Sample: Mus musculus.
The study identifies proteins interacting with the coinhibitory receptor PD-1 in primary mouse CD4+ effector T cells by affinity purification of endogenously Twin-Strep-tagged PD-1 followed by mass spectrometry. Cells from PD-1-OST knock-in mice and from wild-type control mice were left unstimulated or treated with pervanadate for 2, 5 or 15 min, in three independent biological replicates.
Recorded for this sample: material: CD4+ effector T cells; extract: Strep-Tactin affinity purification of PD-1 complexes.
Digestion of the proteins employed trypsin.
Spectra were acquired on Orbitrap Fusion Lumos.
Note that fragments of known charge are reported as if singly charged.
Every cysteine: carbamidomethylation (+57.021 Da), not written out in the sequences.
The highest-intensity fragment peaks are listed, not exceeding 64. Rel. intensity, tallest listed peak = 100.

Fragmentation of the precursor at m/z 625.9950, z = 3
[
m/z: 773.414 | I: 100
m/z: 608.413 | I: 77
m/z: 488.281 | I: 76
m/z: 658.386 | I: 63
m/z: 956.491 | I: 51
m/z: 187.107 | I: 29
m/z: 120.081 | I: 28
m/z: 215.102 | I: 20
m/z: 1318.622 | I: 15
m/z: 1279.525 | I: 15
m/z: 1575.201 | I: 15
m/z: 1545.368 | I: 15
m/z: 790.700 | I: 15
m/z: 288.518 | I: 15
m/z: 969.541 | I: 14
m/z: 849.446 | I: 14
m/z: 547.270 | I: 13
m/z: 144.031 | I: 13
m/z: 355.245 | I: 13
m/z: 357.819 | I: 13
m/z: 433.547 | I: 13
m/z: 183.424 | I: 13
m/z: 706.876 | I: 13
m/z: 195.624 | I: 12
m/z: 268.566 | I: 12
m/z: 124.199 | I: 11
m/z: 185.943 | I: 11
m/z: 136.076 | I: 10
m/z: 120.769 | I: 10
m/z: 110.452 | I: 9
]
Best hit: DVIKEIEEFDGLEALR
Estimated confidence: very likely, 90%
Modifications: none | Chemical formula: C83H134N20O29 | Monoisotopic mass: 1874.9626 Da | Mass error: +0.3 ppm | Intensity explained: 50% | Taxon: Mus musculus
Interpreted peaks:
120.08	F immonium
187.11	a2+
215.10	b2+
488.28	y4+
658.39	y6+
773.41	y7+
956.49	b8+